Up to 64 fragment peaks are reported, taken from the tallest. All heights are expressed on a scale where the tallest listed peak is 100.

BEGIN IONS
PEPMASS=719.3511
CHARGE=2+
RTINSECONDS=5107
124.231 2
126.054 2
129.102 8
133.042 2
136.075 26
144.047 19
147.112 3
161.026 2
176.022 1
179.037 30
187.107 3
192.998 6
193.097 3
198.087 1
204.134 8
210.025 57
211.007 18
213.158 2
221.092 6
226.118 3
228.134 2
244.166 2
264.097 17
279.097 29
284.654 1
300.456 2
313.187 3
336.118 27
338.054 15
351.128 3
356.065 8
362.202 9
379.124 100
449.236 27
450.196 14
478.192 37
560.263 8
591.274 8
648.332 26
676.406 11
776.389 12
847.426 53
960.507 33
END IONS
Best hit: [+43.0058]-GYDVIAQAQSGTGK (fairly high)
Mods: carbamylation on the N-terminus; Chemical formula: C60H96N18O23; Calculated mass: 1436.6896 Da; Backbone bonds with an ion: 10 of 13; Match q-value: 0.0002; Observed mass: 1436.688 Da; Residues the ladder does not order: G1-Y2, A8-Q9, G11-T12
Peaks accounted for: b3 379.124 | y9 847.426 | b4 478.192 | y10 960.507 | internal-YD 279.097 | y5 449.236 | immonium Y 136.075 | y7 648.332 | b2 264.097 | a4 450.196 | y8 776.389 | y4 362.202 | y6-NH3 560.263 | b5 591.274 | y1-H2O 129.102 | y2 204.134 | y2-NH3 187.107 | y1 147.112 | a3 351.128 | internal-IAQ 313.187 | internal-VI 213.158

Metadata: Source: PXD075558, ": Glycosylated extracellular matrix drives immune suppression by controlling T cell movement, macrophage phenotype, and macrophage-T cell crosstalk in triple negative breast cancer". The sample under study is from Homo sapiens. Peptides were produced with trypsin as the protease. Instrument used: Q Exactive.